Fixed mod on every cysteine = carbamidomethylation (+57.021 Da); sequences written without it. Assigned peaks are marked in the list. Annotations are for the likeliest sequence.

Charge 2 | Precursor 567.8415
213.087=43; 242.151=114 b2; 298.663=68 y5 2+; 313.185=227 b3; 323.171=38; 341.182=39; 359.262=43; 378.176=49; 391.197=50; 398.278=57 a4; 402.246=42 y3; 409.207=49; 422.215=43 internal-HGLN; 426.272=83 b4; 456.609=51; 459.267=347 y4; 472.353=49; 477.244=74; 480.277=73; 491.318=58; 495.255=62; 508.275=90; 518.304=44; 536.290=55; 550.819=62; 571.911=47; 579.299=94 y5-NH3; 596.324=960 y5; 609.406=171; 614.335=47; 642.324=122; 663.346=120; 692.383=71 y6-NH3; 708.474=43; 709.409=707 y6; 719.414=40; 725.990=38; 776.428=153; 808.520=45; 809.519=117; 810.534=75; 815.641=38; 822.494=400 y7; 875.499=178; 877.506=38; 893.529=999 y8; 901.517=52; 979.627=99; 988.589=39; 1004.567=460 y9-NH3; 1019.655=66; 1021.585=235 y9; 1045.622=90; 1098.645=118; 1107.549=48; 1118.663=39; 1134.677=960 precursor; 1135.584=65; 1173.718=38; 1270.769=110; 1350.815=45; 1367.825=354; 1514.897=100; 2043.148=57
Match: IQALIHGLNR
Probability: 0.99
Other contenders: none found
Modified residues: none; Elemental formula: C50H87N17O13; Bonds covered: 7 of 9; Source protein: 26S proteasome non-ATPase regulatory subunit 14 (Psmd14, O35593)

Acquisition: The specimen is from Mus musculus. Recorded for this sample: treatment: proximity-dependent biotinylation of Lima1 interactors; extract: anti-biotin antibody enrichment of biotinylated peptides. The digest was prepared with trypsin. Measured on timsTOF Pro. The software merged each recognised isotope cluster into one peak at charge 1.